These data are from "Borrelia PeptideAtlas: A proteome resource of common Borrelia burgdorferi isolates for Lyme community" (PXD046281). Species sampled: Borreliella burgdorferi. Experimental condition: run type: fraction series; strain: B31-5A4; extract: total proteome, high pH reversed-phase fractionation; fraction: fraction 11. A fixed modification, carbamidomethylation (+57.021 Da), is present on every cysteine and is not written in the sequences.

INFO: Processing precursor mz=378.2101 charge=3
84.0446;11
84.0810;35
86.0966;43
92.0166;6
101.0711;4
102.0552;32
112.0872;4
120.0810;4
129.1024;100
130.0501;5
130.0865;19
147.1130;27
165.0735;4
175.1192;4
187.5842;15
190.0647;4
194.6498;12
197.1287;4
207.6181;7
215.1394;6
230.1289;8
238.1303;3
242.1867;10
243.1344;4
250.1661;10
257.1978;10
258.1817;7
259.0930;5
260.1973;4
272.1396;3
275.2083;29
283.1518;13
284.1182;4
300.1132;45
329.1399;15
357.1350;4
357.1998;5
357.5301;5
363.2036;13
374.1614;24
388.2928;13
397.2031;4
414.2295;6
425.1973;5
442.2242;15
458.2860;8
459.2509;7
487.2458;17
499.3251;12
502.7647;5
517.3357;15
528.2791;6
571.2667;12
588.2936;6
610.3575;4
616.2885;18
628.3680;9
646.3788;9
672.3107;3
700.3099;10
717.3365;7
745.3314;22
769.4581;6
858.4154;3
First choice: KKEIEN(+0.98)SGVK
ID confidence: fairly confident, 90%
Chemical formula: C48H85N13O18; Calculated monoisotopic mass: 1131.6136 Da; Precursor error: -4.5 ppm; Stretches of unproven order: E3-I4, N6-V9
Peak assignments: 129.1024: b2^2, 86.0966: imm L/I, 84.0810: imm K-17, 102.0552: imm E, 147.1130: y1, 130.0865: y1-17, 499.3251: b4, 84.0446: imm E-18, 257.1978: b2, 250.1661: b4^2, 628.3680: b5, 502.7647: y9^2, 610.3575: b5-18, 858.4154: y8-18